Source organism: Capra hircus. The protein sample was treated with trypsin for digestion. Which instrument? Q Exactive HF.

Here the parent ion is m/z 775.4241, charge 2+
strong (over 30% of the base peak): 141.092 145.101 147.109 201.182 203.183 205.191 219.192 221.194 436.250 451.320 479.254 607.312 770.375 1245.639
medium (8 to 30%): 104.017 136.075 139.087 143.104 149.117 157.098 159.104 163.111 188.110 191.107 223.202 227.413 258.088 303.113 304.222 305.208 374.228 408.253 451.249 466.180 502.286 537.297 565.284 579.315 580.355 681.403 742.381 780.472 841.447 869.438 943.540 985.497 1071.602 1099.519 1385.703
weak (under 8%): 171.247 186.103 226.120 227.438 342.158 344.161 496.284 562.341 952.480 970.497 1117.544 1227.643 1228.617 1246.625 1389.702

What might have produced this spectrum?
1. (itraq8)-C(pam)QYVTEK(itraq8) (90%)

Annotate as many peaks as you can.
  136.075 immonium Y
  305.208 cleaved tag
  451.320 y1
  479.254 b1
  562.341 y2-18
  579.315 a2
  580.355 y2
  607.312 b2
  681.403 y3
  742.381 a3
  770.375 b3
  780.472 y4
  841.447 a4
  869.438 b4
  943.540 y5
  952.480 b5-18
  970.497 b5
  1071.602 y6
  1099.519 b6

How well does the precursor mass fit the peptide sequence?
Compared with the calculated m/z (775.4288), the error amounts to -6.1 ppm.

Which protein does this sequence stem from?
Fructose-bisphosphate aldolase (ALDOC, A0A452DZ70), residues 331 to 337; number of other genes with the same peptide: 2.

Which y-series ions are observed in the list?
y1, y2, y3, y4, y5 and y6.